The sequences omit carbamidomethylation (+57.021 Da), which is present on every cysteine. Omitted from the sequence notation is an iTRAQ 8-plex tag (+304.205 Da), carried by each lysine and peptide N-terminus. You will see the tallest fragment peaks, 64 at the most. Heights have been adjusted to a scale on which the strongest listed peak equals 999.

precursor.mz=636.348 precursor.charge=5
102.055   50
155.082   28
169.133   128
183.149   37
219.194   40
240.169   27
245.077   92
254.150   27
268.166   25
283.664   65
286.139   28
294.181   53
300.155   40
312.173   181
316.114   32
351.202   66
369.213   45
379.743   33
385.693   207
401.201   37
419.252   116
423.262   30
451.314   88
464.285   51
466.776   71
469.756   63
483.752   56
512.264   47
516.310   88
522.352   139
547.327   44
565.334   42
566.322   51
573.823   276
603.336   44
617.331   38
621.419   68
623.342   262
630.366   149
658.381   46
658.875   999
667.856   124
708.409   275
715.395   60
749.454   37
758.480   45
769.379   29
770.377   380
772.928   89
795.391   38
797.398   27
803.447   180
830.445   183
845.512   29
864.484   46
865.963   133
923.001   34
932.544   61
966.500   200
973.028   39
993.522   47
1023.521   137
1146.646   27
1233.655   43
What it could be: {"NFGM(ox)PVGPITLADEVGIDVSSHVAK": "almost certain"}
Modifications: oxidation on M4; Molecular formula: C127[13C]14H229N35[15N]2O43S; Calculated mass: 3176.7001 Da; Intensity explained: 76%; Source protein: enoyl-CoA hydratase (PTTT1_LOCUS37933, A0A8J9SSE8); Observed mass: 3176.704 Da
Peak identities: 451.314 = y1 +K, 522.352 = y2 +A, 621.419 = y3 +V, 758.480 = y4 +H, 379.743 = y4(2+), 845.512 = y5 +S, 423.262 = y5(2+), 932.544 = y6 +S, 466.776 = y6(2+), 516.310 = y7(2+) +V, 1146.646 = y8 +D, 573.823 = y8(2+), 630.366 = y9(2+) +I, 658.875 = y10(2+) +G, 708.409 = y11(2+) +V, 772.928 = y12(2+) +E, 830.445 = y13(2+) +D, 865.963 = y14(2+) +A, 973.028 = y16(2+) +TL, 803.447 = y21(3+), 419.252 = b1 +N, 566.322 = b2 +F, 623.342 = b3 +G, 770.377 = b4 +M(ox), 966.500 = b6 +PV, 1023.521 = b7 +G, 1233.655 = b9 +PI, 155.082 = int(GP), 245.077 = int(DE), 254.150 = int(PVG), 268.166 = int(GPI), 286.139 = int(EVG), 300.155 = int(LAD), 316.114 = int(ADE), 351.202 = int(PVGP), 369.213 = int(GPIT), 401.201 = int(TLAD), 464.285 = int(PVGPI), 565.334 = int(PVGPIT), 102.055 = imm(E)

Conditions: The sample originates from Phaeodactylum tricornutum. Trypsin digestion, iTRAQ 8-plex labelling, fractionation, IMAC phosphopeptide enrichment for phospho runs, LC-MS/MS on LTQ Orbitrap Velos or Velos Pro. Recorded for this sample: material: cells. The sample was digested using trypsin. Spectra were acquired on LTQ Orbitrap Velos.